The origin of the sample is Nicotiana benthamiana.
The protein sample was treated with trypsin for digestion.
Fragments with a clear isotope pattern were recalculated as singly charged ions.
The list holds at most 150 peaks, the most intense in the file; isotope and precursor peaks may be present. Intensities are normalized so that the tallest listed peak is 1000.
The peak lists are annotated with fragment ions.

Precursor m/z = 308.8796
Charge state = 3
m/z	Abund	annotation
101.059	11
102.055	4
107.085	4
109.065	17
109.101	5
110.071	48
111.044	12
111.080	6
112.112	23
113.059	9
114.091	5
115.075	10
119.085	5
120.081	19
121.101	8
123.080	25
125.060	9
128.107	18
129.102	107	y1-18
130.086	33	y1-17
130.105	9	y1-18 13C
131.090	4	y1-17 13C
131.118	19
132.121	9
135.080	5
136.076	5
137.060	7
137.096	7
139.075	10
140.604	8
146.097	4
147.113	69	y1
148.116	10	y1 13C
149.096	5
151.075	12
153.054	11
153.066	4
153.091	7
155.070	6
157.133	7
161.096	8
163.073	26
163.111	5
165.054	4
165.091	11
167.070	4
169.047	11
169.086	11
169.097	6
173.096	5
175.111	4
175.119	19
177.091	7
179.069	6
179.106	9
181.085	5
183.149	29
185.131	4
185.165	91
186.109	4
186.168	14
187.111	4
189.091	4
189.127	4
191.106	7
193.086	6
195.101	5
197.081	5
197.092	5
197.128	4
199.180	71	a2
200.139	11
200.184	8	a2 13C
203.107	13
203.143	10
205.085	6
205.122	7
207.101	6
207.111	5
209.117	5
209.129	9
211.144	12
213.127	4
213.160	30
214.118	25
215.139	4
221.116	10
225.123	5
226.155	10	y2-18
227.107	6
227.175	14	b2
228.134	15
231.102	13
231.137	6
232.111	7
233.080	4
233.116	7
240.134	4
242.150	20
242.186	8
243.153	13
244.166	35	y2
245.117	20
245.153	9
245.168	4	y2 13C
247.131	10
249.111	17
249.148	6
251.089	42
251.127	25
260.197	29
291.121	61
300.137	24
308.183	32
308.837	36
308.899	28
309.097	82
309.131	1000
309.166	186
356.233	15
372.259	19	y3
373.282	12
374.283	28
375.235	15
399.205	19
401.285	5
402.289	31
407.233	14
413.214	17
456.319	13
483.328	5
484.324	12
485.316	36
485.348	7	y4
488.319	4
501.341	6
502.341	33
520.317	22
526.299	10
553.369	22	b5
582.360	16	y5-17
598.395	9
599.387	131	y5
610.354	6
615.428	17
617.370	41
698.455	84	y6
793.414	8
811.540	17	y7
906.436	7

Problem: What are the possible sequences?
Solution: LIVNIKPK
Reliability: near certain, 99%
Could also be: none